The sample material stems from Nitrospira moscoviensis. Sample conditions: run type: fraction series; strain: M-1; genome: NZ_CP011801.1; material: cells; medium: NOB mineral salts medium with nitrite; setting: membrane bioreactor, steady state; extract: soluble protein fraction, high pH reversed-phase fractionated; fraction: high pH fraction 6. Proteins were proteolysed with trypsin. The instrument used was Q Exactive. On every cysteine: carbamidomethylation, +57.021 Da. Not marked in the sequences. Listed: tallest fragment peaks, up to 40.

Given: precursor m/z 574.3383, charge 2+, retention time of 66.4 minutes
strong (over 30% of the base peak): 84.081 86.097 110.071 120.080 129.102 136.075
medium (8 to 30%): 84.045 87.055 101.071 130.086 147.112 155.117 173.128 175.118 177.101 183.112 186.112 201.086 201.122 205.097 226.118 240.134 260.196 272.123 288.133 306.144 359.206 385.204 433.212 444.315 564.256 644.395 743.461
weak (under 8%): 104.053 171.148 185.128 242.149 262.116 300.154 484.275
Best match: FGTVVAEALLK 99%
Mods: none
Calculated mass: 1146.6649 Da
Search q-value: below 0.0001
Protein match: Class I SAM-dependent methyltransferase (NITMOv2_0218, A0A0K2G7R4)
Species: Nitrospira moscoviensis
Order not shown by the fragments: F1-G2, A6-E7, A8-L9
Peak annotations: 84.045 = E-H2O immonium | 84.081 = K-NH3 immonium | 86.097 = L/I immonium | 120.080 = F immonium | 129.102 = y1-H2O | 130.086 = y1-NH3 | 147.112 = y1 | 173.128 = TV-CO internal | 177.101 = a2 | 183.112 = TV-H2O internal | 185.128 = AL internal | 201.086 = AE internal | 201.122 = TV internal | 205.097 = b2 | 260.196 = y2 | 272.123 = AEA internal | 288.133 = b3-H2O | 300.154 = VAE internal | 306.144 = b3 | 385.204 = AEAL internal | 444.315 = y4 | 644.395 = y6 | 743.461 = y7